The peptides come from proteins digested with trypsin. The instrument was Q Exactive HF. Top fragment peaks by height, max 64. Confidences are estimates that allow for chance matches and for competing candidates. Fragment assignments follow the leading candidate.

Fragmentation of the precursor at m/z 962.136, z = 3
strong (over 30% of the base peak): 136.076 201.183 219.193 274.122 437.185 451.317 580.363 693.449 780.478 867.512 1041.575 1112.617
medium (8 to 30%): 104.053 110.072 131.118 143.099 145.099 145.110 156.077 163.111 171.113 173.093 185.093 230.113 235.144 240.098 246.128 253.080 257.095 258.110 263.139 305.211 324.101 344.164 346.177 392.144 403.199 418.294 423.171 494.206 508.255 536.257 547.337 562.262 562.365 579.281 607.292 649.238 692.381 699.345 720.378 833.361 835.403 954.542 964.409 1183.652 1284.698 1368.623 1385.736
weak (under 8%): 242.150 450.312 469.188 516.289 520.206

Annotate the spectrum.
451.317	y(1)
580.363	y(2)
693.449	y(3)
780.478	y(4)
867.512	y(5)
954.542	y(6)
1041.575	y(7)
1112.617	y(8)
1183.652	y(9)
1284.698	y(10)
1385.736	y(11)
274.122	b(2)
437.185	b(3)
536.257	b(4)
607.292	b(5)
720.378	b(6)
835.403	b(7)
1368.623	b(11)
246.128	a(2)
692.381	a(6)
145.099	int. TA-CO
171.113	int. VA
173.093	int. TA
230.113	int. AAS
235.144	int. YV-CO
240.098	int. EQ-H2O
258.110	int. EQ
263.139	int. YV
324.101	int. C(cam)Y
392.144	int. DFE
423.171	int. C(cam)YV
494.206	int. C(cam)YVA
520.206	int. DFEQ
104.053	M immonium
136.076	Y immonium
305.211	whole tag

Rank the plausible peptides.
LC(cam)YVALDFEQEMTTAASSSSLEK(itraq8) - confident, 99%

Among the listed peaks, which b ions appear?
b2, b3, b4, b5, b6, b7 and b11.

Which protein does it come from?
Tyrosine decarboxylase (A0A8F6U9R9), residues 620 to 642; the same sequence is also encoded elsewhere (other genes: 5).